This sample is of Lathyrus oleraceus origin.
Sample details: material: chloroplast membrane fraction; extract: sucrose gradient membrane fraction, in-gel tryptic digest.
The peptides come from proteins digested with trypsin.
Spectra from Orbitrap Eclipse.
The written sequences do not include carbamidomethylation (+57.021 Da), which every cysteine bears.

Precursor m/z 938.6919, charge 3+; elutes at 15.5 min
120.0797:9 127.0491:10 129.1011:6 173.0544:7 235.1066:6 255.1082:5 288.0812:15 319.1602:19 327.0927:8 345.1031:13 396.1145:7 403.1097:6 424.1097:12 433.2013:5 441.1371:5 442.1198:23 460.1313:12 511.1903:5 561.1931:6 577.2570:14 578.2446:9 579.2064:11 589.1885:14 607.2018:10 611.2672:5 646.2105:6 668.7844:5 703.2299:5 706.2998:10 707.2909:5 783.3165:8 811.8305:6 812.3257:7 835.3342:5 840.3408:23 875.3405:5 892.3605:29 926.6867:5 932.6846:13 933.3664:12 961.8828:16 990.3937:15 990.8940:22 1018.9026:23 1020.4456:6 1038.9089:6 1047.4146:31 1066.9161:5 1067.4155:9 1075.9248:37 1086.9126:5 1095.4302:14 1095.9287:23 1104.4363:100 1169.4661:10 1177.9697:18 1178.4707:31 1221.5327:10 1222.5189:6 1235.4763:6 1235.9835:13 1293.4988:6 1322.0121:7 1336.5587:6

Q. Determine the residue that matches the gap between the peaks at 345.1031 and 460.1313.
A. Here the gap is 115.0282, a match for aspartate (D) with its residue mass of 115.0269.

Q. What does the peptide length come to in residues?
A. The peptide is 32 residues long.

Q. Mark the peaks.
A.
| m/z | ion |
|---|---|
| 319.1602 | y3 +GDK |
| 433.2013 | y4 +N |
| 577.2570 | y6 +GS |
| 706.2998 | y7 +E |
| 835.3342 | y8 +E |
| 892.3605 | y9 +G |
| 1221.5327 | y12 +SNK |
| 611.2672 | y12^2+ |
| 1336.5587 | y13 +D |
| 668.7844 | y13^2+ |
| 783.3165 | y16^2+ +GGD |
| 811.8305 | y17^2+ +G |
| 840.3408 | y18^2+ +G |
| 933.3664 | y20^2+ +GE |
| 961.8828 | y21^2+ +G |
| 990.3937 | y22^2+ +G |
| 1018.9026 | y23^2+ +G |
| 1047.4146 | y24^2+ +G |
| 1075.9248 | y25^2+ +G |
| 1104.4363 | y26^2+ +G |
| 1177.9697 | y27^2+ +F |
| 1235.4763 | y28^2+ +D |
| 173.0544 | b2 +GN[Deamidated] |
| 345.1031 | b4 +GD |
| 460.1313 | b5 +D |
| 607.2018 | b6 +F |
| 129.1011 | y1-18 |
| 875.3405 | y9-17 |
| 1038.9089 | y24-17^2+ |
| 1066.9161 | y25-18^2+ |
| 1067.4155 | y25-17^2+ |
| 1095.4302 | y26-18^2+ |
| 1095.9287 | y26-17^2+ |
| 1169.4661 | y27-17^2+ |
| 327.0927 | b4-18 |
| 442.1198 | b5-18 |
| 589.1885 | b6-18 |
| 646.2105 | b7-18 |
| 703.2299 | b8-18 |
| 579.2064 | a6 |
| 932.6846 | precursor-18^3+ |
| 288.0812 | internal-N[Deamidated]GD |
| 403.1097 | internal-N[Deamidated]GDD |
| 120.0797 | imm F |
| 812.3257 | y17^2+ 13C |
| 990.8940 | y22^2+ 13C |
| 1178.4707 | y27^2+ 13C |
| 1235.9835 | y28^2+ 13C |

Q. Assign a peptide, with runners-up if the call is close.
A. GN[Deamidated]GDDFGGGGGGGEGGGGDDSNKGEEGSNGDK
Confidence: probable, 95%

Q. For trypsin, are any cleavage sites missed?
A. 1 found, after K23.